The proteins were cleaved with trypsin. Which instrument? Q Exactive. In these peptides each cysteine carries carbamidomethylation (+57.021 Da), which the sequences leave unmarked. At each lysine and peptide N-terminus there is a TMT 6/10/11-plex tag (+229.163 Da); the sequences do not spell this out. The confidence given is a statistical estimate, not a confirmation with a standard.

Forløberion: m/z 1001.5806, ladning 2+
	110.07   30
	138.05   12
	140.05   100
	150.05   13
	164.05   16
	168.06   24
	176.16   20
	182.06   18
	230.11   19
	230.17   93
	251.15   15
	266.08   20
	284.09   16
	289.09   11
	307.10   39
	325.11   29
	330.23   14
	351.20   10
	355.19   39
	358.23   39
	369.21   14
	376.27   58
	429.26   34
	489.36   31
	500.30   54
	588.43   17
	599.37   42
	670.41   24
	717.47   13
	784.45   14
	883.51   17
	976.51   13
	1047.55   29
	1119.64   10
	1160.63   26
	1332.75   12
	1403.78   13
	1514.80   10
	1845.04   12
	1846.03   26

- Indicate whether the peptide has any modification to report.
  No modifications to list.

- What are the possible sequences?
  QAAVAGGVSSEVEVLK
Assignment confidence: secure, 99%

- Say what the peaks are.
  cleaved tag at 230.17, a1+ at 330.23, b1+ at 358.23, y1+ at 376.27, b2+ at 429.26, y2+ at 489.36, b3+ at 500.30, y3+ at 588.43, b4+ at 599.37, b5+ at 670.41, y4+ at 717.47, b7+ at 784.45, b8+ at 883.51, y8+ at 1119.64, y11+ at 1332.75, y12+ at 1403.78

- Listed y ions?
  y1, y2, y3, y4, y8, y11 and y12.

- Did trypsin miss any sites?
  The peptide contains none.